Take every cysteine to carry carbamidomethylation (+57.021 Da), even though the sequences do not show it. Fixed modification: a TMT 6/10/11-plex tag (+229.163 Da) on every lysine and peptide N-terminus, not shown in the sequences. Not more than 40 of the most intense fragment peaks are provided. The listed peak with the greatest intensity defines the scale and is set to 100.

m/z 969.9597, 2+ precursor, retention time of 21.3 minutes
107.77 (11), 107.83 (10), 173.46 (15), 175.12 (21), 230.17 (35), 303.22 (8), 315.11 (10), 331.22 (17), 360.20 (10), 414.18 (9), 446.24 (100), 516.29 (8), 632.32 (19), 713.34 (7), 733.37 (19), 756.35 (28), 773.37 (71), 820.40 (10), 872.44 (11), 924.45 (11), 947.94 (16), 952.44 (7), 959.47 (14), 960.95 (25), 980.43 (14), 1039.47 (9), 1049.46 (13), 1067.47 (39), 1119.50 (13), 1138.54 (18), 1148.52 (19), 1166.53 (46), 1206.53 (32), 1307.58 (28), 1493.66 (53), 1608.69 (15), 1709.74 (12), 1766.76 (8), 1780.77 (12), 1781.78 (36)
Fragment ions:
- 446.24: b2+
- 773.37: y7+
- 1493.66: y13+
- 1166.53: b8+
- 1067.47: b7+
- 230.17: whole tag
- 1206.53: y11+
- 756.35: y7-NH3+
- 1307.58: y12+
- 960.95: prec-H2O++
- 175.12: y1+
- 632.32: b3+
- 1148.52: b8-H2O+
- 733.37: b4+
- 1138.54: a8+
- 331.22: b1+
- 1608.69: y14+
- 959.47: y9+
- 980.43: b6+
- 1119.50: y10+
- 1049.46: b7-H2O+
- 872.44: y8+
- 820.40: b5+
- 360.20: y3+
- 315.11: internal PCG
- 414.18: internal VPCG
- 1039.47: a7+
- 303.22: a1+
- 516.29: y5+
- 952.44: a6+
Hits:
  TDWTSCSVPCGVGQR | 99%
Modifications: only the fixed ones
Calculated monoisotopic mass: 1937.8927 Da
Error: +6.3 ppm
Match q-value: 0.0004
Taxon: Homo sapiens
Measured neutral mass: 1937.905 Da
Stretches of unproven order: P9-C10, G11-V12, G13-Q14

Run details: organism=Homo sapiens. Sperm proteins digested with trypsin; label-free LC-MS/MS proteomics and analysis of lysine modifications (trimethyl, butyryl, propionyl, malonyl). Peptides were generated by digestion with trypsin. Recorded with HCD fragmentation (instrument: Orbitrap Fusion).